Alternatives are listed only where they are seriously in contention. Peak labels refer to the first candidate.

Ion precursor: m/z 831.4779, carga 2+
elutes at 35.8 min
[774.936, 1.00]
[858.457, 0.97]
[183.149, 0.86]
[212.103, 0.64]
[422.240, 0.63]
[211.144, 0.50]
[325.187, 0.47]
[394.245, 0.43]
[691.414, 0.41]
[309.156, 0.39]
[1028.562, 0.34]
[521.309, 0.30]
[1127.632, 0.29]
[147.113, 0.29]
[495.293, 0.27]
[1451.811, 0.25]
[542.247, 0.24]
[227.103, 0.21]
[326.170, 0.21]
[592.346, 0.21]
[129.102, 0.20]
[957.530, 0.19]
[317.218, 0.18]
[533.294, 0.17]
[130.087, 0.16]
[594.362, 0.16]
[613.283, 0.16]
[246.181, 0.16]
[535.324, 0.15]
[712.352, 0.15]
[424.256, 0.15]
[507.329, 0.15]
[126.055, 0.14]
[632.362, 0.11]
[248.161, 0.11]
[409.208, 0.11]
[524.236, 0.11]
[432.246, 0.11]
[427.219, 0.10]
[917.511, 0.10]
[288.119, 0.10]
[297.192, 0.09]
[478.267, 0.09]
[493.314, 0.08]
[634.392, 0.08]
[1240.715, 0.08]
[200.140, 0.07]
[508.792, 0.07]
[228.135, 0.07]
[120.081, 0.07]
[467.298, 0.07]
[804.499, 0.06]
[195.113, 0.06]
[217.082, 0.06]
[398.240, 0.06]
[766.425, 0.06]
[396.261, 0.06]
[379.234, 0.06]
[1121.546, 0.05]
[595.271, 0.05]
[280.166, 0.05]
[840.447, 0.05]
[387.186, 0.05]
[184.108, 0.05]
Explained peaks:
| m/z | ion |
|---|---|
| 147.113 | y1 |
| 246.181 | y2 |
| 317.218 | y3 |
| 432.246 | y4 |
| 533.294 | y5 |
| 632.362 | y6 |
| 858.457 | y8 |
| 957.530 | y9 |
| 1028.562 | y10 |
| 1127.632 | y11 |
| 1240.715 | y12 |
| 1451.811 | y14 |
| 774.936 | y15^2+ |
| 211.144 | b2 |
| 422.240 | b4 |
| 535.324 | b5 |
| 634.392 | b6 |
| 804.499 | b8 |
| 129.102 | y1-18 |
| 130.087 | y1-17 |
| 840.447 | y8-18 |
| 766.425 | y15-17^2+ |
| 183.149 | a2 |
| 394.245 | a4 |
| 507.329 | a5 |
| 184.108 | PN-28 internal |
| 195.113 | PP internal |
| 200.140 | NI-28 internal |
| 212.103 | PN internal |
| 217.082 | TD internal |
| 227.103 | PE internal |
| 228.135 | NI internal |
| 288.119 | TDA internal |
| 309.156 | PPN internal |
| 325.187 | PNI internal |
| 326.170 | VPE internal |
| 387.186 | VTDA internal |
| 398.240 | NIVA internal |
| 424.256 | PNIV internal |
| 427.219 | PEVT internal |
| 495.293 | PNIVA internal |
| 521.309 | PPNIV internal |
| 542.247 | PEVTD internal |
| 592.346 | PPNIVA internal |
| 594.362 | PNIVAV internal |
| 613.283 | PEVTDA internal |
Plausible peptides: {"LPPNIVAVPEVTDAVK": 0.99}
Modifications: none; Chemical formula: C76H128N18O23; Calculated monoisotopic mass: 1660.9400 Da; Error: +0.8 ppm; Bonds covered: 13 of 15

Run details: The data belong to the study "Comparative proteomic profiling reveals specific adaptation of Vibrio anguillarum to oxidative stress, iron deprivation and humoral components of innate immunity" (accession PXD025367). The digesting enzyme was trypsin. The peptide ions were fragmented by HCD; the mass spectrometer was Q Exactive.